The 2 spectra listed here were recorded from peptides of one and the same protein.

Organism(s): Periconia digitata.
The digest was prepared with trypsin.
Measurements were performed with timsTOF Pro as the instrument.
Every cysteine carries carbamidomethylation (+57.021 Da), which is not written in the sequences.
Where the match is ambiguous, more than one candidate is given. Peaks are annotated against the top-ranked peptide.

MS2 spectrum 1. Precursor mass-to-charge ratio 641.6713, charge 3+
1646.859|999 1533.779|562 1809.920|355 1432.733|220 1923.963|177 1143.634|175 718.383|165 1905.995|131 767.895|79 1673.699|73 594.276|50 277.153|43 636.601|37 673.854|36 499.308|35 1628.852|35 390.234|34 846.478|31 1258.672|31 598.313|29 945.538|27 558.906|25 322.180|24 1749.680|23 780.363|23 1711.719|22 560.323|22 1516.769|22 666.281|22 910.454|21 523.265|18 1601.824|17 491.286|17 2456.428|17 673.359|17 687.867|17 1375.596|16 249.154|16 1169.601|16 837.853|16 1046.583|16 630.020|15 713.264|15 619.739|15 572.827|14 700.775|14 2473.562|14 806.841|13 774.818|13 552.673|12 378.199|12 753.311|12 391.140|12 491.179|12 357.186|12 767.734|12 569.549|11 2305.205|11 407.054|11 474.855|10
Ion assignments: 322.180 y2 +FR | 718.383 y6 | 846.478 y7 +K | 945.538 y8 +V | 1046.583 y9 +T | 1143.634 y10 +P | 1258.672 y11 +D | 673.359 y12²⁺ +S | 1432.733 y13 +S | 1533.779 y14 +T | 1646.859 y15 +L | 1809.920 y16 +Y | 277.153 b2 +IY | 390.234 b3 +L | 491.286 b4 +T | 780.363 b7 +SSD | 1601.824 b15 | 1516.769 y14-NH3 | 1628.852 y15-H2O | 249.154 a2 | 378.199 internal YLT | 391.140 internal TSSD
Match: IYLTSSDPTVKPALDFR (prob. 99%)

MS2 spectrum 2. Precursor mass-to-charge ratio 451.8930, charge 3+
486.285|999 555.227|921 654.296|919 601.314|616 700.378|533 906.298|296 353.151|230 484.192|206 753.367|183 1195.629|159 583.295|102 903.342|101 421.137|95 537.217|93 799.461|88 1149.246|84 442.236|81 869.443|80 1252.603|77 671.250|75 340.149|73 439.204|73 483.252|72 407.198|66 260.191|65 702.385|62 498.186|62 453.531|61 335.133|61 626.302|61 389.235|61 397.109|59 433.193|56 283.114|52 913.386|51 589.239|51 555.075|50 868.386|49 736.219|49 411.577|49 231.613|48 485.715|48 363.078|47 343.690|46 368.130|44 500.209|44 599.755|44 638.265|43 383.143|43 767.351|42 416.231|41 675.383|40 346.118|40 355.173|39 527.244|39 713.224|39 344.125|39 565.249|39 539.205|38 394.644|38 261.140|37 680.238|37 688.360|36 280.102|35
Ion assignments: 260.191 y2 +LK | 389.235 y3 +E | 486.285 y4 +P | 601.314 y5 +D | 700.378 y6 +V | 1252.603 y11 | 353.151 b3 +TNH | 484.192 b4 +M | 555.227 b5 +A | 654.296 b6 +V | 753.367 b7 +V | 868.386 b8 +D | 583.295 y5-H2O | 537.217 b5-H2O | 626.302 a6 | 383.143 internal NHM | 439.204 internal HMAV
Match: TNHMAVVDPELK (prob. 99%)

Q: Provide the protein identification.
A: Glucose-methanol-choline oxidoreductase N-terminal domain-containing protein (PDIGIT_LOCUS13166, A0A9W4UQ24).

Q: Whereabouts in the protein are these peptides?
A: IYLTSSDPTVKPALDFR (389-405), TNHMAVVDPELK (479-490).

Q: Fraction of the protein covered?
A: The peptides include 29 of the 542 residues of the protein (5%).